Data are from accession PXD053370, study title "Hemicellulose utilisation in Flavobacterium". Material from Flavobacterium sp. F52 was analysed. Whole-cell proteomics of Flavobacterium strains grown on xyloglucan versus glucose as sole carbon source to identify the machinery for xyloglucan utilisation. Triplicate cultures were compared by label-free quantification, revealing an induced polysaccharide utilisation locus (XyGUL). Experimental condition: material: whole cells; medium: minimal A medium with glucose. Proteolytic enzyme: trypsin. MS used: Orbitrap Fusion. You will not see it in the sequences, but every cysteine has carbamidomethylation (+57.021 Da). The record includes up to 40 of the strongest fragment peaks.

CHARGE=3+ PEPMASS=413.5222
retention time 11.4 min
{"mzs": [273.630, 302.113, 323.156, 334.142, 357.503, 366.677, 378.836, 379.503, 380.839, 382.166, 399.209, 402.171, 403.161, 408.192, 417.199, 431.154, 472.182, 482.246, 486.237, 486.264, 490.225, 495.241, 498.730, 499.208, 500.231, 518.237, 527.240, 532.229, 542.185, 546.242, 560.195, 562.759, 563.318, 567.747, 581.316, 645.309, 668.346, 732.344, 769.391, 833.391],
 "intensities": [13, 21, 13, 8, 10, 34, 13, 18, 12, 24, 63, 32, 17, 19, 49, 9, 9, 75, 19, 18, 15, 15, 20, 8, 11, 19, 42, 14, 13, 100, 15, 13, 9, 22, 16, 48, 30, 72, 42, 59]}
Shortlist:
- NAGYTSVM(+15.99)SHR [99%]
Calculated mass: 1237.5510 Da; Matched intensity: 70%; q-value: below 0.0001; Neutral mass: 1237.545 Da; Order taken from the database: S9-R11
Peak identities:
ion	m/z
y5(2+)	323.16
SVM(+15.99) internal	334.14
y6(2+)	366.68
y3	399.21
y7-18(2+)	408.19
y7(2+)	417.20
y4-64	482.25
y9-64(2+)	495.24
y8(2+)	498.73
y9-18(2+)	518.24
y9(2+)	527.24
y4	546.24
y10(2+)	562.76
y5-64	581.32
y5	645.31
y6-64	668.35
y6	732.34
y7-64	769.39
y7	833.39